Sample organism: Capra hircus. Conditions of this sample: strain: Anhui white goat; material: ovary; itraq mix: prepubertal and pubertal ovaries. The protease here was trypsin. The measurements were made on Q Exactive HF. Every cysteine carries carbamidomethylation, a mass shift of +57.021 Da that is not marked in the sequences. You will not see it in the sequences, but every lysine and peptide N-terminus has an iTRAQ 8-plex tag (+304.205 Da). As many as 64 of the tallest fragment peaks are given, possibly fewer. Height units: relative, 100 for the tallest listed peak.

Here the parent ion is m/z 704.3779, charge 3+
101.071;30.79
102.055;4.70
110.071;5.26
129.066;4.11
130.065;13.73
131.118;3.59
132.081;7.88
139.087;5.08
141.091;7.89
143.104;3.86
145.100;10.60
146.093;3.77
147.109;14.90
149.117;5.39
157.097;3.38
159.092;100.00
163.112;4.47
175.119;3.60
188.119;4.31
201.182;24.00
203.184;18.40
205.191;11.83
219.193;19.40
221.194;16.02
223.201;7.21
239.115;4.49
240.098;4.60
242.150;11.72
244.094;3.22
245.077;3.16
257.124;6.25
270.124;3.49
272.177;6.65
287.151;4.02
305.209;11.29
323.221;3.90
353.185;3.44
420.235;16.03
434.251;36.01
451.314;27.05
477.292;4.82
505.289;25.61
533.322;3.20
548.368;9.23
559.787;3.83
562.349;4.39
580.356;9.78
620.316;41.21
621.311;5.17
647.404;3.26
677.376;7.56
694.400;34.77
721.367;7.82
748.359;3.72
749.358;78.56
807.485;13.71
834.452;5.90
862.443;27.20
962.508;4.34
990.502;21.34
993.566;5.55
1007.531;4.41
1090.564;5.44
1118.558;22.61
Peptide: EAN[+0.9840]ELQQWINEK - 0.99
Formula: C79[13C]14H147N23[15N]2O30 | Theoretical neutral mass: 2110.1156 Da | Precursor mass error: -1.8 ppm | Explained intensity: 67% | Bonds covered: 11 of 11 | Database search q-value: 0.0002 | Neutral mass: 2110.112 Da
Peak labels: 159.09 Imm-W, 749.36 b4, 620.32 b3, 434.25 b1, 694.40 y3, 101.07 Imm-Q, 862.44 b5, 451.31 y1, 505.29 b2, 1118.56 b7, 990.50 b6, 807.49 y4, 242.15 internal LQ, 305.21 whole tag, 580.36 y2, 721.37 a4, 677.38 y3-NH3, 257.12 internal QQ, 834.45 a5, 993.57 y5, 1090.56 a7, 477.29 a2, 102.06 Imm-E, 562.35 y2-H2O, 962.51 a6, 244.09 internal NE, 245.08 internal N[+0.9840]E